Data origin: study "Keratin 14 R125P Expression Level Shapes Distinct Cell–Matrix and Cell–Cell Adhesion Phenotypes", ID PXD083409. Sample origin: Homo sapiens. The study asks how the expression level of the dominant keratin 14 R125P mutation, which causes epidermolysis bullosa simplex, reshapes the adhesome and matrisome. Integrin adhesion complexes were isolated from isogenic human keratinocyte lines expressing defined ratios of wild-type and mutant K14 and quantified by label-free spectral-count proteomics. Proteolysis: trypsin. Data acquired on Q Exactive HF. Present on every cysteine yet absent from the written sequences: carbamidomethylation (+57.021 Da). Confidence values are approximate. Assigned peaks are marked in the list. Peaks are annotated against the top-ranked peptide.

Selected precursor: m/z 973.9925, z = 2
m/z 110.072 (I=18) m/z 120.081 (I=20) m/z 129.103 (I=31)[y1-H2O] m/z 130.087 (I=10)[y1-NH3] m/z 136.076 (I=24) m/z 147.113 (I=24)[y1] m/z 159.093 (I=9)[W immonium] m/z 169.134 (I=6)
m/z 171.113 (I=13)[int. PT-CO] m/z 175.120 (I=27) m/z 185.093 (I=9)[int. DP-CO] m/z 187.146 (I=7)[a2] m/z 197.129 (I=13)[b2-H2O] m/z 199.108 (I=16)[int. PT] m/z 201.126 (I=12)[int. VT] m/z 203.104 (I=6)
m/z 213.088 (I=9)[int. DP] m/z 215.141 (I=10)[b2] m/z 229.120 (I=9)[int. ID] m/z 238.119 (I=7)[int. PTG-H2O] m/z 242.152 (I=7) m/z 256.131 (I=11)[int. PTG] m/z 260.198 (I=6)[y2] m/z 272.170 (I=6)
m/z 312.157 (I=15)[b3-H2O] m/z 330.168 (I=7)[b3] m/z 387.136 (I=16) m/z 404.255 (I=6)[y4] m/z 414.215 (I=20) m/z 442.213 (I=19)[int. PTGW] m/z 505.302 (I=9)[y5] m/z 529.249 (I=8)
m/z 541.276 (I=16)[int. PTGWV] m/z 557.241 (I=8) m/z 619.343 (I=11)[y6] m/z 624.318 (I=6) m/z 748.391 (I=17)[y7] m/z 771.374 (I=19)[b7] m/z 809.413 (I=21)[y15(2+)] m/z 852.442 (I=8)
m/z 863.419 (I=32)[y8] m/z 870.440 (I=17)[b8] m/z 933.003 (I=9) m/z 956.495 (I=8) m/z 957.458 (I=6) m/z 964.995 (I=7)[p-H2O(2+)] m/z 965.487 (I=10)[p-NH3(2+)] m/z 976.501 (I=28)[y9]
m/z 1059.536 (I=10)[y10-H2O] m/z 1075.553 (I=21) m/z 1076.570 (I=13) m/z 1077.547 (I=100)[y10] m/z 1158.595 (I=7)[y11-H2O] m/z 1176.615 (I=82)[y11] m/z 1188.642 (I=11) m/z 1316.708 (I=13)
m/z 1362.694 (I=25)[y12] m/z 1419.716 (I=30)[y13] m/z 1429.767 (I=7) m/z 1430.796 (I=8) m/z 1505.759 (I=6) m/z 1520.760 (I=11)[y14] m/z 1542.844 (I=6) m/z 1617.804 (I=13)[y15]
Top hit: LTDPTGWVTIDENTGSIK (very high, 99%)
Chemical formula: C85H135N21O31
Error: +3.7 ppm
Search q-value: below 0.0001
Order taken from the database: L1-T2, G15-S16